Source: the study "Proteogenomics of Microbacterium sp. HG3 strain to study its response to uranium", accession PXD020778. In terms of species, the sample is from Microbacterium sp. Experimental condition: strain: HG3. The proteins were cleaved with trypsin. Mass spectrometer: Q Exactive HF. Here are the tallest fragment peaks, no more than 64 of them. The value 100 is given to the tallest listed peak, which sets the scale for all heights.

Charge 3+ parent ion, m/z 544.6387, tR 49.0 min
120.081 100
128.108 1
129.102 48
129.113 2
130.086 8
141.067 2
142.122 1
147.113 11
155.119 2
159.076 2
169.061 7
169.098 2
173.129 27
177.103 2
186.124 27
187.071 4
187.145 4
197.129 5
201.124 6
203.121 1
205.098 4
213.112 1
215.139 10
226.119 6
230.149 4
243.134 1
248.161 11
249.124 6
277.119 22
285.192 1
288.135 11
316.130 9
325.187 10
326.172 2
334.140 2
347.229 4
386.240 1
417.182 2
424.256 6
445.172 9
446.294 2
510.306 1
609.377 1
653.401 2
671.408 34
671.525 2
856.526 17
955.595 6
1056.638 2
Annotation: 147.113: y1 +K, 248.161: y2 +T, 347.229: y3 +V, 446.294: y4 +V, 671.408: y6 +PQ, 856.526: y8 +GK, 955.595: y9 +V, 1056.638: y10 +T, 187.071: b2 +EG, 334.140: b3 +F, 129.102: y1-18, 130.086: y1-17, 230.149: y2-18, 215.139: y4-17^2, 653.401: y6-18, 169.061: b2-18, 316.130: b3-18, 445.172: b4-18, 159.076: a2, 173.129: TV-28 internal, 177.103: GF-28 internal, 186.124: GK internal, 201.124: TV internal, 205.098: GF internal, 226.119: PQ internal, 243.134: EL internal, 249.124: FE-28 internal, 277.119: FE internal, 285.192: VGK internal, 325.187: PQV internal, 386.240: TVGK internal, 424.256: PQVV internal, 120.081: immonium F
Best candidate: EGFELTVGKPQVVTK
Probability: 99%
Chemical formula: C74H122N18O23
Theoretical neutral mass: 1630.8930 Da
Mass error: +0.8 ppm
Intensity explained: 91%
Observed mass: 1630.894 Da